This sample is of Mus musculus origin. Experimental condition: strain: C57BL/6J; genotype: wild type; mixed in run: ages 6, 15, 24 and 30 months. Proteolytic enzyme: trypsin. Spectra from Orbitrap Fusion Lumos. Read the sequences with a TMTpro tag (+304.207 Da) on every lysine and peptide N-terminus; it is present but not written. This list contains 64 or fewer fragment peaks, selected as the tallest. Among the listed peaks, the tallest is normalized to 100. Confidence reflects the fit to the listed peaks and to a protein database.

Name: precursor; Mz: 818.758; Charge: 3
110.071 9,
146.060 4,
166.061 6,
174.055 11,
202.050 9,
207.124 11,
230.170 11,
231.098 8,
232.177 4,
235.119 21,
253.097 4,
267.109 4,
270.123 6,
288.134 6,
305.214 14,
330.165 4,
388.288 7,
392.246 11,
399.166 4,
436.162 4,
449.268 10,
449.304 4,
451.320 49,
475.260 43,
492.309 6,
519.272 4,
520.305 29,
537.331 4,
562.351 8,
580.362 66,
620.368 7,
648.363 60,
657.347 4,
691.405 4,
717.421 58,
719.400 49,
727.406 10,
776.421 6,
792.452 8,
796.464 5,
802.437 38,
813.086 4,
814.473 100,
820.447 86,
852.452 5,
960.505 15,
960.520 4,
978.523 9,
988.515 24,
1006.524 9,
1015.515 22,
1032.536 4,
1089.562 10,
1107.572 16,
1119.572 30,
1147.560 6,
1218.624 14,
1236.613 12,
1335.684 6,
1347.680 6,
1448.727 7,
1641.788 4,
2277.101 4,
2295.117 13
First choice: SGAQATWTEVSW[Dioxidation]PHEK (90%)
Mods: dioxidation on W12
Theoretical neutral mass: 2453.2472 Da
Share of listed intensity explained: 80%
From protein: Hemopexin (Hpx, Q91X72)
Position in protein: 385-400
Annotation:
110.071 9 "imm(H)",
146.060 4 "?",
166.061 6 "?",
174.055 11 "?",
202.050 9 "?",
207.124 11 "int PH-28",
230.170 11 "?",
231.098 8 "int TE",
232.177 4 "?",
235.119 21 "int PH",
253.097 4 "?",
267.109 4 "int HE",
270.123 6 "int TW-18",
288.134 6 "int TW",
305.214 14 "intact tag",
330.165 4 "int TEV",
388.288 7 "?",
392.246 11 "b1",
399.166 4 "?",
436.162 4 "?",
449.268 10 "b2",
449.304 4 "?",
451.320 49 "y1",
475.260 43 "?",
492.309 6 "a3",
519.272 4 "?",
520.305 29 "b3",
537.331 4 "?",
562.351 8 "y2-18",
580.362 66 "y2",
620.368 7 "a4",
648.363 60 "b4",
657.347 4 "?",
691.405 4 "a5",
717.421 58 "y3",
719.400 49 "b5",
727.406 10 "?",
776.421 6 "?",
792.452 8 "a6",
796.464 5 "y4-18",
802.437 38 "b6-18",
813.086 4 "prec-17^3",
814.473 100 "y4",
820.447 86 "b6",
852.452 5 "?",
960.505 15 "?",
960.520 4 "?",
978.523 9 "?",
988.515 24 "b7-18",
1006.524 9 "b7",
1015.515 22 "y5-17",
1032.536 4 "y5",
1089.562 10 "b8-18",
1107.572 16 "b8",
1119.572 30 "y6",
1147.560 6 "?",
1218.624 14 "?",
1236.613 12 "b9",
1335.684 6 "b10",
1347.680 6 "y8",
1448.727 7 "y9",
1641.788 4 "?",
2277.101 4 "?",
2295.117 13 "?"